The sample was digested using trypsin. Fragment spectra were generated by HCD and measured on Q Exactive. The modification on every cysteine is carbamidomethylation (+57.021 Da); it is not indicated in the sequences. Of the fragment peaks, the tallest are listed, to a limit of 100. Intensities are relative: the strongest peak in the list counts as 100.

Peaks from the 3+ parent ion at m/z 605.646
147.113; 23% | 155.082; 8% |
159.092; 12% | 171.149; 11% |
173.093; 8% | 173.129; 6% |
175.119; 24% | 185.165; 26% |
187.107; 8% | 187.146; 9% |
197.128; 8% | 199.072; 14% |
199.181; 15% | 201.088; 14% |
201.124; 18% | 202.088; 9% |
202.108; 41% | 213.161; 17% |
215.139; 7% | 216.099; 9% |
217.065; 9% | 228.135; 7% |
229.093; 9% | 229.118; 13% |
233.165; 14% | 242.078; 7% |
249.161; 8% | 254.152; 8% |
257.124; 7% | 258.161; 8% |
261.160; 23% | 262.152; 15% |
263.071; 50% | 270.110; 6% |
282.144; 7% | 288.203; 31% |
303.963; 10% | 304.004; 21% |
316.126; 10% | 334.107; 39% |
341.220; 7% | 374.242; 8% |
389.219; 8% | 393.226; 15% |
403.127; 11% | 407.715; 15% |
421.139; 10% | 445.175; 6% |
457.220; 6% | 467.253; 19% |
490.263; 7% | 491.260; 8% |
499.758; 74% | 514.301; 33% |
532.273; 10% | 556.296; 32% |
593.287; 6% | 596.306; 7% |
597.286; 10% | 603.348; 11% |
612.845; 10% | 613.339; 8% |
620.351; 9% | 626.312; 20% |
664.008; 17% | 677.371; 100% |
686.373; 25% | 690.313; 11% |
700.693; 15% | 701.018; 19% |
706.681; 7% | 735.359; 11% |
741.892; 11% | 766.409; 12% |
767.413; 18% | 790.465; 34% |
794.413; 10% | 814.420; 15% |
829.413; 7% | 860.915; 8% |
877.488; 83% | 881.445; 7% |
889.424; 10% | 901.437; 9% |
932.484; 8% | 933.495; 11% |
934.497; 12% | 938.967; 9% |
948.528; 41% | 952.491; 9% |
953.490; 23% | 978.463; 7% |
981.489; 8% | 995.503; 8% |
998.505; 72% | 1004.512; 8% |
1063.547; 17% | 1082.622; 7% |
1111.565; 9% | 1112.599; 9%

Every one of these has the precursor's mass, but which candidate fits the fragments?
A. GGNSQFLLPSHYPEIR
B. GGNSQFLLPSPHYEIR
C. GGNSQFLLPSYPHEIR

(A)

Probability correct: 0.99
Fragment annotation: 175.119 -> y_1, 229.093 -> b_3, 288.203 -> y_2, 316.126 -> b_4, 374.242 -> internal FLL, 389.219 -> internal QFL, 407.715 -> y_6^2+, 499.758 -> y_8^2+, 514.301 -> y_4, 556.296 -> y_9^2+, 612.845 -> y_10^2+, 677.371 -> y_5, 686.373 -> y_11^2+, 741.892 -> y_12-NH3^2+, 814.420 -> y_6, 901.437 -> y_7, 981.489 -> y_8-NH3, 998.505 -> y_8
Likely interfering peptide: M[Oxidation]DASLGNLFAR (2+), giving 263.071 -> b_2, 334.107 -> b_3, 393.226 -> y_3, 421.139 -> b_4, 620.351 -> y_5, 877.488 -> y_8, 948.528 -> y_9, 1063.547 -> y_10